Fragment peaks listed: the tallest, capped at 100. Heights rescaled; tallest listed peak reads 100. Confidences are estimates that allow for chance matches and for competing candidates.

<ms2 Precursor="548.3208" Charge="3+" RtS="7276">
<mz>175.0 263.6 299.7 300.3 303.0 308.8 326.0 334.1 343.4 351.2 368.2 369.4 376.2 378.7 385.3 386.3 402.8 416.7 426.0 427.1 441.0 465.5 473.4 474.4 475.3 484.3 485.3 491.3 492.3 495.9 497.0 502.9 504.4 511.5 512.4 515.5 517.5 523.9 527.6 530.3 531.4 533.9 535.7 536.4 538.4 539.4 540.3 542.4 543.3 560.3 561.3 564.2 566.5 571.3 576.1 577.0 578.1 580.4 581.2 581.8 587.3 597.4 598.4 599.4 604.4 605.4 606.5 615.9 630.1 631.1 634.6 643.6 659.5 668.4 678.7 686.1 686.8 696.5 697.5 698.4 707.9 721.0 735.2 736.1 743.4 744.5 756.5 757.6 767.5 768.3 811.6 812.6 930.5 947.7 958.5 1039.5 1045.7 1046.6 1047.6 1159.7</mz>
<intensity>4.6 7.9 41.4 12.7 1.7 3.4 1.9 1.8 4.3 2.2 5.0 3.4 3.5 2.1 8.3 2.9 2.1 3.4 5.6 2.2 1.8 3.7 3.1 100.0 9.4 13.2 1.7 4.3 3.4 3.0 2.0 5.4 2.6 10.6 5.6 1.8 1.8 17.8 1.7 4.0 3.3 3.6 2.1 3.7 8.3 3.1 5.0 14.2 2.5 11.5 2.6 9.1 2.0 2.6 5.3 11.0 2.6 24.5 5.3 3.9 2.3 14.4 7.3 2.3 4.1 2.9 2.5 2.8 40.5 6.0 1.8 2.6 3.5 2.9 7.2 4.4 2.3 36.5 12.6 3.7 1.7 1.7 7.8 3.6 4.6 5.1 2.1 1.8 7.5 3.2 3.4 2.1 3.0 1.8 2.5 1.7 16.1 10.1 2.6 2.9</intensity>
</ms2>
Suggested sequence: (tmt)-RPDSFDVLVPLR (confidence 99%)
Modified residues: a TMT 6/10/11-plex tag on the N-terminus | Molecular formula: C72[13C]4H124N19[15N]O20 | Calculated mass: 1641.9405 Da | Cleavages seen: 7 of 11 | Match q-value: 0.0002 | Measured neutral mass: 1641.941 Da
Peak assignments: b6 2+ = 474.4, b3 2+ or y5 2+ = 299.7, b9 2+ = 630.1, y6 = 696.5, y9 = 1045.7, y5 = 597.4, precursor-H2O 3+ = 542.4, y4 = 484.3, y6 M+1 = 697.5, y3 = 385.3, y7 = 811.6, b8 = 1159.7, b4-NH3 = 668.4, y8 = 958.5, y7 M+1 = 812.6, y4 M+1 = 485.3

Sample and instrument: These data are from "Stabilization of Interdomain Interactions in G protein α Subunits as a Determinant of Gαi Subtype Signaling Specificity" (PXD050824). In terms of species, the sample is from Homo sapiens. Protein digestion was performed with trypsin. Fragmentation by CID; spectra measured on Orbitrap Fusion. Fragment masses are of low resolution, good to about 0.5 m/z.